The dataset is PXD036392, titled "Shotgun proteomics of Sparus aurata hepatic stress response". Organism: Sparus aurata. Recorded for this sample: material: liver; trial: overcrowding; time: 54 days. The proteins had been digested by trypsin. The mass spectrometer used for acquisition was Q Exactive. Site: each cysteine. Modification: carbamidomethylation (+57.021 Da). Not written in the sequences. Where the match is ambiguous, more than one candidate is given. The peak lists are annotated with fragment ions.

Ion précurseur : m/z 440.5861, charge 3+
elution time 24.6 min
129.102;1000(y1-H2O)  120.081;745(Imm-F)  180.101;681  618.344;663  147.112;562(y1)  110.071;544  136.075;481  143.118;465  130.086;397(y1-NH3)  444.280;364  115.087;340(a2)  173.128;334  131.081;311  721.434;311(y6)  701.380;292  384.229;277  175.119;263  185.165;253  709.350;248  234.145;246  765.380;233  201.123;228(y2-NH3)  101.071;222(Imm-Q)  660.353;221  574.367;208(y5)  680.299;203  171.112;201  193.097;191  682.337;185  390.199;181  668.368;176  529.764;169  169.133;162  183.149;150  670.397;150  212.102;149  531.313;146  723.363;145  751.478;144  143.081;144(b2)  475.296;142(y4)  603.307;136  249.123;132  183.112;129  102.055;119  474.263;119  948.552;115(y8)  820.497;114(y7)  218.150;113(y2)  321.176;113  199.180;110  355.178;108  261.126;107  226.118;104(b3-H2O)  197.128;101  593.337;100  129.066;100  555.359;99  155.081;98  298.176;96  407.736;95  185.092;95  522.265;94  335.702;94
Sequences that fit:
1. AATQQVFVTRAK (99%)
PTMs: none
Formula: C58H98N18O17
Calculated monoisotopic mass: 1318.7357 Da
Mass error: +0.6 ppm
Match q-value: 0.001
Protein match: Fructose-bisphosphate aldolase B (aldob, P53447)
Location: 322-333
Organism: Sparus aurata
Neutral mass: 1318.736 Da